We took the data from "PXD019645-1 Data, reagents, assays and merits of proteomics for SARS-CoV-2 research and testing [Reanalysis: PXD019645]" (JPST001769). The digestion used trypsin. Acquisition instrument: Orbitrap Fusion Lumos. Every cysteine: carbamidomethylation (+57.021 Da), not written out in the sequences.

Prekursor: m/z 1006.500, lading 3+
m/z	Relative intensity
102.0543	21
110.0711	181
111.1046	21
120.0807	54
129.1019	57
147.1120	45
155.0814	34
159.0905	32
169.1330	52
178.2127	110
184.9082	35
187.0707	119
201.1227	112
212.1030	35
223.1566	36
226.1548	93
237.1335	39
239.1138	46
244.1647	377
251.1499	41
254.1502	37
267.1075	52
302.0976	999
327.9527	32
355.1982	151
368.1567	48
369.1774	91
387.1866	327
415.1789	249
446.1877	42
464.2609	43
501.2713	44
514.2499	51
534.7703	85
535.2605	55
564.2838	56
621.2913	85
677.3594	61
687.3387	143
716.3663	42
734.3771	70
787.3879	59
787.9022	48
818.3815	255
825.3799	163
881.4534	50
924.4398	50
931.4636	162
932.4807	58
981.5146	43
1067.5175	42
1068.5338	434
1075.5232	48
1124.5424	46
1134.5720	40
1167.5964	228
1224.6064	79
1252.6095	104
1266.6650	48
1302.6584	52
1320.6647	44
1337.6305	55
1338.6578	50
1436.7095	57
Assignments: immonium E 102.05 | immonium H 110.07 | immonium F 120.08 | y1-H2O+ 129.10 | y1+ 147.11 | int GP 155.08 | immonium W 159.09 | b2+ 187.07 | int VT 201.12 | int HL-CO 223.16 | y2-H2O+ 226.15 | int VH 237.13 | int TH 239.11 | y2+ 244.16 | int HL 251.15 | int VGP 254.15 | int HE 267.11 | b3+ 302.10 | y3-H2O+ 355.20 | int THE 368.16 | a4+ 387.19 | b4+ 415.18 | int MWQ 446.19 | y4+ 501.27 | b5+ 514.25 | y8++ 534.77 | int PVTHEI 677.36 | y5+ 687.34 | y6+ 818.38 | y7+ 931.46 | y8+ 1068.53 | y17++ 1075.52 | y9+ 1167.60 | y21++ 1252.61 | y10+ 1266.67
Peptide candidates:
1. ADDIVGPVTHEIFENNVVHLMWQEPK	high
Residues the ladder does not order: A1-D2, G6-T9, H10-N16, Q23-E24